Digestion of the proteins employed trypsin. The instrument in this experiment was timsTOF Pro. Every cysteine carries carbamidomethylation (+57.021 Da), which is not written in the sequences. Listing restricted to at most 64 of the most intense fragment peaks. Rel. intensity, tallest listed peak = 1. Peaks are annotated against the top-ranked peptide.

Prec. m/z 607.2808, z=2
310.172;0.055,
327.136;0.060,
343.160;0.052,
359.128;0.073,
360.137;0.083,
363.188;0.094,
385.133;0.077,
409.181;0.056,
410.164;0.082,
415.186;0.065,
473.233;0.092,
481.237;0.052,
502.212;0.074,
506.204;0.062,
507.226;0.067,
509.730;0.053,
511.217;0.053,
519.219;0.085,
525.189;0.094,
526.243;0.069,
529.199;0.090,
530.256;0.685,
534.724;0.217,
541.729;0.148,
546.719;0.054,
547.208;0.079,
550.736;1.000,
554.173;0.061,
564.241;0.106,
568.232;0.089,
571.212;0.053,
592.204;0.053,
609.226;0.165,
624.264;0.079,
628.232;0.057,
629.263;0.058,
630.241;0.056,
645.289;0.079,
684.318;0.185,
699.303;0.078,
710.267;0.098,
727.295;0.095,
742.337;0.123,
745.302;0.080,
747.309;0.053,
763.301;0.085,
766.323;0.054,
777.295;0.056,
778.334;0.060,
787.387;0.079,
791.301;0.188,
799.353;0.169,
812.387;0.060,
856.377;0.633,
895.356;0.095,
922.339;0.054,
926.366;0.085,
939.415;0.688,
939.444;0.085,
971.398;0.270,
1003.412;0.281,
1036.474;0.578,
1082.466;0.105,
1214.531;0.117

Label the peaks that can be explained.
{"310.172": "y2", "473.233": "y3", "530.256": "y4", "645.289": "y5", "742.337": "y6", "799.353": "y7", "856.377": "y8", "1003.412": "y9", "502.212": "y9++", "550.736": "y10++", "939.415": "y9-CH4SO", "1082.466": "y10-H2O", "541.729": "y10-H2O++", "571.212": "int PM(+15.99)GGPD"}

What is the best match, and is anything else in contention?
IPM(+15.99)GGPDGYYK
Confidence in the match: 90%
Also possible: LPM(+15.99)GGPDGYYK, probability 10%
The sequence fits with Ile and with Leu.

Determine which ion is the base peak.
The identity of the m/z 550.736 peak is y10++: the last 10 residues (PMGGPDGYYK), charge 2+.

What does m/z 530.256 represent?
The ion at m/z 530.256 is y4, corresponding to the last 4 residues (GYYK), charge 1+.